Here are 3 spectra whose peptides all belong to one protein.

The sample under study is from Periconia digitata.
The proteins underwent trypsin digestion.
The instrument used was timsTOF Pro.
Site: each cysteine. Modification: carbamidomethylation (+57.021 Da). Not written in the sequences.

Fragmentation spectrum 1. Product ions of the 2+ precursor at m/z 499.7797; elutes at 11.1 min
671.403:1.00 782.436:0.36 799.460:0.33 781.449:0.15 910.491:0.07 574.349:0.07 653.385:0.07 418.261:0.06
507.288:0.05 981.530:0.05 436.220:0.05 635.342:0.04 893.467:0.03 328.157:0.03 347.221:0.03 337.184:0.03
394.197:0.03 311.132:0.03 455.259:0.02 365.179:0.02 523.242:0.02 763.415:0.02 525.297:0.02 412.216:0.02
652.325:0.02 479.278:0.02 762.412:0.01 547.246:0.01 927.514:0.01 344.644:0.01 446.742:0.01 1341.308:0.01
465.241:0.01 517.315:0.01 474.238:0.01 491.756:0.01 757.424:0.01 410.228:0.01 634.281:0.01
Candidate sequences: {"AQQPGVASIK": "99%"}
Ions assigned: 311.132 is b3-NH3, 328.157 is b3, 347.221 is y3, 412.216 is int(PGVAS), 418.261 is y4, 455.259 is y9-H2O++, 525.297 is int(PGVASI), 574.349 is y6, 653.385 is y7-H2O, 671.403 is y7, 781.449 is y8-H2O, 782.436 is y8-NH3, 799.460 is y8, 910.491 is y9-NH3, 927.514 is y9

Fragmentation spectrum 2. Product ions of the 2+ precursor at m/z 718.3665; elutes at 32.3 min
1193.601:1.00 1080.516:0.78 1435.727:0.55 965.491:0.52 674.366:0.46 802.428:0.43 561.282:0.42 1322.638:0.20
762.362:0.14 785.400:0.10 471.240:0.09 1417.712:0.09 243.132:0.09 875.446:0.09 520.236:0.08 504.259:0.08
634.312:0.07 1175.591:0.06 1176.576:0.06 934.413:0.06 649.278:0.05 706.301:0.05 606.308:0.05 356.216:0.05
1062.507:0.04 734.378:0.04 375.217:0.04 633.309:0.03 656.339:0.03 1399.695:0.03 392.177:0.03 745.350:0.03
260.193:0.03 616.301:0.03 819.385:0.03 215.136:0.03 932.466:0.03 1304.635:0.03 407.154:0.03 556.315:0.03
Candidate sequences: {"LELDYQLGEDIK": "99%"}
Ions assigned: 215.136 is a2, 243.132 is b2, 260.193 is y2, 356.216 is b3, 375.217 is y3, 392.177 is int(LDY), 407.154 is int(DYQ), 471.240 is b4, 504.259 is y4, 520.236 is int(LDYQ), 561.282 is y5, 606.308 is a5, 616.301 is b5-H2O, 634.312 is b5, 674.366 is y6, 745.350 is b6-NH3, 762.362 is b6, 785.400 is y7-NH3, 802.428 is y7, 875.446 is b7, 932.466 is b8, 965.491 is y8, 1062.507 is y9-H2O, 1080.516 is y9, 1175.591 is y10-H2O, 1176.576 is y10-NH3, 1193.601 is y10, 1304.635 is y11-H2O, 1322.638 is y11, 1435.727 is precursor

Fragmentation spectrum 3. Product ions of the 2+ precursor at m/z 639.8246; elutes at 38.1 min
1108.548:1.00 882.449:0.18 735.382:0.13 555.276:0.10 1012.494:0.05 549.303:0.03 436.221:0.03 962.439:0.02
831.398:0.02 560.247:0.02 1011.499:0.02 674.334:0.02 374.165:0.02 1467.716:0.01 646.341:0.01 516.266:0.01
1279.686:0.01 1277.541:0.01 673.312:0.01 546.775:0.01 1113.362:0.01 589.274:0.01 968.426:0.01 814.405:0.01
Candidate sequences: {"GIPEFWLSAMK": "99%"}
Ions assigned: 436.221 is y4, 549.303 is y5, 560.247 is int(PEFW), 735.382 is y6, 882.449 is y7, 1011.499 is y8, 1108.548 is y9

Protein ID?
Nucleosome assembly protein (PDIGIT_LOCUS6380, A0A9W4UE43).

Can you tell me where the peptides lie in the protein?
AQQPGVASIK (32-41), GIPEFWLSAMK (173-183), LELDYQLGEDIK (320-331).

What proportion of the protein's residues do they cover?
33 of 399 residues, which is 8%.